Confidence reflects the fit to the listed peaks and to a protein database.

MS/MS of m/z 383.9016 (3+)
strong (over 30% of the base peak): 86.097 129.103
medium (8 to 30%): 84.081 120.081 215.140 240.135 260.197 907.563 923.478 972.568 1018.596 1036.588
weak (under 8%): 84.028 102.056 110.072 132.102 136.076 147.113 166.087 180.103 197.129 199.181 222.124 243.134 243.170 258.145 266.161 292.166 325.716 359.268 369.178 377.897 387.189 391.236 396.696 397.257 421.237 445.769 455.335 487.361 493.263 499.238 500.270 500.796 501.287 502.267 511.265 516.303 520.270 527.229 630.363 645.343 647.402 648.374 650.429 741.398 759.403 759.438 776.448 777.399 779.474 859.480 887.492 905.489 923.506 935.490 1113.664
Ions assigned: immonium K-NH3 at 84.081, immonium L/I at 86.097, immonium E at 102.056, y1+ at 132.102, immonium Y at 136.076, a2+ at 215.140, int EK-H2O at 240.135, b2+ at 243.134, y2-NH3+ at 243.170, int EK at 258.145, y2+ at 260.197, int YK at 292.166, y5++ at 325.716, y3+ at 359.268, int EKE-H2O at 369.178, precursor-H2O+++ at 377.897, int EKE at 387.189, int YKV at 391.236, y7-NH3++ at 445.769, y4+ at 487.361, b4+ at 500.270, b8-H2O++ at 500.796, b8-NH3++ at 501.287, y5+ at 650.429, y6+ at 779.474, y7+ at 907.563, b8+ at 1018.596
Likeliest peptide: LEKEYKVKI
Probability: 0.99
Chemical formula: C54H92N12O15
Monoisotopic mass: 1148.6805 Da
Precursor error: +2.1 ppm
Share of listed intensity explained: 55%
Cleavages seen: 7 of 8
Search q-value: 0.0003
Species: Homo sapiens
Measured neutral mass: 1148.683 Da
Residues whose order the peaks leave open: L1-E2

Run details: The sample originates from Homo sapiens. Sample conditions: extract: MHC class I immunoprecipitated peptides. Peptides analyzed as is, no protease digest. What were the spectra measured on? orbitrap.